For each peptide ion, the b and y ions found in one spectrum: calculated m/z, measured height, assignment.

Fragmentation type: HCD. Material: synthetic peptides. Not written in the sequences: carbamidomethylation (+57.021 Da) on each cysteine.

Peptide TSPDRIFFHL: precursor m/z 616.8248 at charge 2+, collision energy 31
132.102 -> I=2 = y1
189.087 -> I=27 = b2
269.161 -> I=59 = y2
286.140 -> I=45 = b3
409.214 -> I=4 = b7(2+)
416.229 -> I=15 = y3
416.745 -> I=8 = y6(2+)
522.785 -> I=100 = y8(2+)
551.277 -> I=59 = b9(2+)
563.298 -> I=5 = y4
566.301 -> I=19 = y9(2+)
670.352 -> I=7 = b6
676.382 -> I=4 = y5
817.420 -> I=25 = b7
832.483 -> I=4 = y6
964.489 -> I=98 = b8
1044.562 -> I=40 = y8
1101.548 -> I=4 = b9
1131.595 -> I=3 = y9

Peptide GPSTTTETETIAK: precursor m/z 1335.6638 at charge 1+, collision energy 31
218.150 -> I=26 = y2
343.161 -> I=15 = b4
432.282 -> I=51 = y4
561.324 -> I=34 = y5
662.372 -> I=100 = y6
674.299 -> I=29 = b7
775.347 -> I=30 = b8
791.415 -> I=38 = y7
892.462 -> I=47 = y8
904.389 -> I=38 = b9
993.510 -> I=28 = y9
1005.437 -> I=37 = b10
1094.558 -> I=20 = y10
1118.521 -> I=33 = b11
1189.558 -> I=22 = b12

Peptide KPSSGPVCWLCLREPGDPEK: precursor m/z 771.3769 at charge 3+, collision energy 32
147.113 -> I=24 = y1
157.097 -> I=2 = b3(2+)
226.155 -> I=17 = b2
276.155 -> I=4 = y2
313.187 -> I=3 = b3
373.208 -> I=100 = y3
386.180 -> I=3 = y7(2+)
400.219 -> I=3 = b4
457.241 -> I=2 = b5
488.235 -> I=2 = y4
600.788 -> I=2 = y10(2+)
642.309 -> I=12 = y6
653.362 -> I=3 = b7
693.339 -> I=2 = b12(2+)
750.369 -> I=3 = y12(2+)
813.392 -> I=6 = b8
830.385 -> I=3 = y13(2+)
835.911 -> I=5 = b14(2+)
884.437 -> I=3 = b15(2+)
927.453 -> I=3 = y8
928.445 -> I=10 = y15(2+)
956.956 -> I=5 = y16(2+)
970.461 -> I=92 = b17(2+)
999.472 -> I=4 = b9
1000.472 -> I=8 = y17(2+)
1040.537 -> I=2 = y9
1043.988 -> I=16 = y18(2+)
1083.509 -> I=8 = b19(2+)
1092.514 -> I=26 = y19(2+)
1112.556 -> I=2 = b10
1200.568 -> I=5 = y10
1272.586 -> I=2 = b11
1313.652 -> I=3 = y11

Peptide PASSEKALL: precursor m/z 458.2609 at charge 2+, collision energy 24
132.102 -> I=18 = y1
169.097 -> I=58 = b2
245.186 -> I=16 = y2
256.129 -> I=11 = b3
300.653 -> I=1 = b6(2+)
316.223 -> I=2 = y3
336.172 -> I=10 = b7(2+)
343.161 -> I=2 = b4
392.714 -> I=83 = b8(2+)
444.318 -> I=5 = y4
472.204 -> I=7 = b5
573.361 -> I=5 = y5
600.299 -> I=14 = b6
660.393 -> I=14 = y6
671.336 -> I=24 = b7
747.425 -> I=100 = y7
784.420 -> I=26 = b8
818.462 -> I=49 = y8

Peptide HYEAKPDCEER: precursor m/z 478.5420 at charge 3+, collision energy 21
175.119 -> I=14 = y1
301.130 -> I=43 = b2
304.162 -> I=29 = y2
403.161 -> I=57 = y6(2+)
421.196 -> I=29 = b7(2+)
501.209 -> I=29 = b4
565.732 -> I=14 = b9(2+)
567.248 -> I=29 = y9(2+)
593.235 -> I=29 = y4
629.304 -> I=29 = b5
648.780 -> I=100 = y10(2+)
805.315 -> I=29 = y6

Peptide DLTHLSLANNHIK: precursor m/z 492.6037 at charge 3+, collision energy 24
147.113 -> I=13 = y1
229.118 -> I=26 = b2
256.153 -> I=2 = y4(2+)
260.197 -> I=10 = y2
313.174 -> I=8 = y5(2+)
330.166 -> I=5 = b3
334.174 -> I=6 = b6(2+)
348.693 -> I=21 = y6(2+)
390.716 -> I=3 = b7(2+)
397.256 -> I=6 = y3
405.235 -> I=7 = y7(2+)
426.235 -> I=6 = b8(2+)
448.751 -> I=8 = y8(2+)
467.225 -> I=6 = b4
483.256 -> I=1 = b9(2+)
505.293 -> I=12 = y9(2+)
511.299 -> I=11 = y4
573.823 -> I=35 = y10(2+)
580.309 -> I=7 = b5
608.807 -> I=15 = b11(2+)
624.346 -> I=100 = y11(2+)
625.342 -> I=42 = y5
665.349 -> I=8 = b12(2+)
667.341 -> I=27 = b6
680.888 -> I=2 = y12(2+)
696.379 -> I=28 = y6
780.425 -> I=10 = b7
809.463 -> I=4 = y7
851.462 -> I=5 = b8
896.495 -> I=6 = y8
1009.579 -> I=6 = y9
1079.548 -> I=2 = b10